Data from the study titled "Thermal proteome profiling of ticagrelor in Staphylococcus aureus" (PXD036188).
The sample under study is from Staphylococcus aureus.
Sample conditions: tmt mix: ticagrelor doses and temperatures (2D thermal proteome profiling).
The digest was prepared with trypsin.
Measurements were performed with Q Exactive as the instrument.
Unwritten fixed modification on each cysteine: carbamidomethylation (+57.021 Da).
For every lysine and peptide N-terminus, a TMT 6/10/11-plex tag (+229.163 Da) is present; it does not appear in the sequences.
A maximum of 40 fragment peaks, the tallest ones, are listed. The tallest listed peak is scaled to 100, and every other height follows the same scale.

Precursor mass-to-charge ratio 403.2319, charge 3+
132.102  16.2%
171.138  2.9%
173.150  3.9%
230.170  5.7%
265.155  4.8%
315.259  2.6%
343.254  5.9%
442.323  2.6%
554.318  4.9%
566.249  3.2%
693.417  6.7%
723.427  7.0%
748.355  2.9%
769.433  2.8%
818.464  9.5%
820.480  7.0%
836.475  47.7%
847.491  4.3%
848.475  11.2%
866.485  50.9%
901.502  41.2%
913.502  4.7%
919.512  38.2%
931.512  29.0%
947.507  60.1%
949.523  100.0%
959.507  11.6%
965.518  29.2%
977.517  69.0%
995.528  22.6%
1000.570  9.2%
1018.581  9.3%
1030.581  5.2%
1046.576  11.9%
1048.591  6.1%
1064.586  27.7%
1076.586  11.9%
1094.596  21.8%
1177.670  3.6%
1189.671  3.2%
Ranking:
- IVSLAPEVL with a calcium ion in place of two protons (+37.947 Da) (unlocalised) (confidence 90%)
Protein match: Large ribosomal subunit protein uL14 (rplN, Q99S31) | Residues: 114-122 | Precursor neutral mass: 1206.674 Da
Fragment ions:
  132.102 y1
  566.249 y5
  343.254 b1
  442.323 b2
  977.517 b7
  1076.586 b8
  748.355 y7-H2O
  959.507 b7-H2O
  315.259 a1
  949.523 a7
  1048.591 a8
  230.170 tag ion